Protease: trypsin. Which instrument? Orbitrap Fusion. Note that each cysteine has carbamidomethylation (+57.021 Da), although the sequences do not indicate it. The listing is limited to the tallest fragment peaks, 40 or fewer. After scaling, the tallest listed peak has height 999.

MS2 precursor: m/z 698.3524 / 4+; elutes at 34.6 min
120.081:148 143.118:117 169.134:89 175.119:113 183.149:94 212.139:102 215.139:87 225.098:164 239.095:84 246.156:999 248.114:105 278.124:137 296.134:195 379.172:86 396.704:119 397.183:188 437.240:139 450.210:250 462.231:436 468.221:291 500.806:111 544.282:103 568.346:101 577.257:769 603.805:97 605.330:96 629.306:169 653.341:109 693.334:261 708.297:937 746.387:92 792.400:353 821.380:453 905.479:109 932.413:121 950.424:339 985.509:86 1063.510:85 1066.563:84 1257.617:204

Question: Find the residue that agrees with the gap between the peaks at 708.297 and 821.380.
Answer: The residue mass of leucine or isoleucine (L/I) is 113.084, which matches the gap of 113.083.

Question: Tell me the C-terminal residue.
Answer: Arginine, symbol R.

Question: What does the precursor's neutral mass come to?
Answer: Take the m/z, subtract 1.00728, multiply what remains by 4, and you get 2789.380 Da.

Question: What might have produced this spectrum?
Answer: ASHTAPQVLFSHKEPPLELMDTDAR
Probability correct: 99%
Alternatives: nothing close

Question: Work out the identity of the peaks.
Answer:
| m/z | ion |
|---|---|
| 175.119 | y1 |
| 246.156 | y2 |
| 462.231 | y4 |
| 577.257 | y5 |
| 708.297 | y6 |
| 821.380 | y7 |
| 950.424 | y8 |
| 1063.510 | y9 |
| 1257.617 | y11 |
| 629.306 | y11++ |
| 296.134 | b3 |
| 397.183 | b4 |
| 468.221 | b5 |
| 693.334 | b7 |
| 792.400 | b8 |
| 396.704 | b8++ |
| 905.479 | b9 |
| 544.282 | b15+++ |
| 985.509 | b18++ |
| 932.413 | y8-H2O |
| 278.124 | b3-H2O |
| 379.172 | b4-H2O |
| 450.210 | b5-H2O |
| 225.098 | int(SH) |
| 437.240 | int(EPPL) |
| 120.081 | imm. F |

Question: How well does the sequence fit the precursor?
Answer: The calculated m/z equals 698.3524; accordingly, the error equals -0.1 ppm.